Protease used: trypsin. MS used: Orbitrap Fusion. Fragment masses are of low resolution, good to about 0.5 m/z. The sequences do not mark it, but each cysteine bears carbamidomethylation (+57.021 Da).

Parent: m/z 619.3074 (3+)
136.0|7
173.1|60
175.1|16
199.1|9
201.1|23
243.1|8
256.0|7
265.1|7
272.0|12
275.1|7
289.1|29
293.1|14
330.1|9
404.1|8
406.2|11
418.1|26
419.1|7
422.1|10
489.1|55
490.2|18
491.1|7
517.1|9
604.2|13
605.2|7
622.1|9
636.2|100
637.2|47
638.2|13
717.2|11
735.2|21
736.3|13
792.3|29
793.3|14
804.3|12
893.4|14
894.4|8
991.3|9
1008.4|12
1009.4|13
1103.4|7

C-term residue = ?
Residue: arginine (R).

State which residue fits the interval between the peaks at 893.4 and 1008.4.
The spacing of 115.0 matches aspartate (D), whose residue mass is 115.0.

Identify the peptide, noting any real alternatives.
SLEYELLDTGVFAENR (very strong, 99%)

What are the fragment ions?
- y5, 636.2
- a2, 173.1
- y4, 489.1
- y5 iso1, 637.2
- y7, 792.3
- y2, 289.1
- y3, 418.1
- b2, 201.1
- y6 or b6, 735.2
- y4 iso1, 490.2
- y1, 175.1
- y7 iso1, 793.3
- y8, 893.4
- b5-H2O, 604.2
- y9, 1008.4
- y2-NH3, 272.0
- b6-H2O or y6-H2O, 717.2
- b3, 330.1
- y9-NH3, 991.3
- b5, 622.1
- y8 iso1, 894.4
- y3 iso1, 419.1
- immonium Y, 136.0

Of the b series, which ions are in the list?
b2, b3 and b5.

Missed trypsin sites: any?
The peptide contains none.